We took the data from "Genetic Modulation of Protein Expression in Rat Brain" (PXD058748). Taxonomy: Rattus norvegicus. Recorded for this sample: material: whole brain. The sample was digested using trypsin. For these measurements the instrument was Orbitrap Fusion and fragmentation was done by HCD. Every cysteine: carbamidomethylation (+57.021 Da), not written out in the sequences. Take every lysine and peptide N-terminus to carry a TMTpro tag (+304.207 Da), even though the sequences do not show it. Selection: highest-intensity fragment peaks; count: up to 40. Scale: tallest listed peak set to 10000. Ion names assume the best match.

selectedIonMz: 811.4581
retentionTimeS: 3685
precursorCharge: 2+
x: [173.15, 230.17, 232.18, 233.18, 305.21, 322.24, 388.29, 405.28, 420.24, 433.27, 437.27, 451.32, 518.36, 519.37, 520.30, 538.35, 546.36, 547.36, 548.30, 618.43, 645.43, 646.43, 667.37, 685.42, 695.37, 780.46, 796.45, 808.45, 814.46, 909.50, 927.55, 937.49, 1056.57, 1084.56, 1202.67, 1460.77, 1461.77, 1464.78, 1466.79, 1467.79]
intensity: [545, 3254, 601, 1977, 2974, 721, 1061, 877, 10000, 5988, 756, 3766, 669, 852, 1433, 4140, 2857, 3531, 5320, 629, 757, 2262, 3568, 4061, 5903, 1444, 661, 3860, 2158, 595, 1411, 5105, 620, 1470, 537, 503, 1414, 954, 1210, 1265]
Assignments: 451.32 (y1) | 538.35 (y2) | 685.42 (y3) | 814.46 (y4) | 927.55 (y5) | 1202.67 (y7) | 420.24 (b1) | 548.30 (b2) | 695.37 (b3) | 808.45 (b4) | 937.49 (b5) | 1084.56 (b6) | 796.45 (y4-H2O) | 520.30 (a2) | 667.37 (a3) | 780.46 (a4) | 909.50 (a5) | 1056.57 (a6) | 305.21 (whole tag)
Proposed sequence: DQFLEFSK
Reliability: almost certain
Theoretical neutral mass: 1620.9009 Da
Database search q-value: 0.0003
Precursor neutral mass: 1620.902 Da
Residues whose order the peaks leave open: none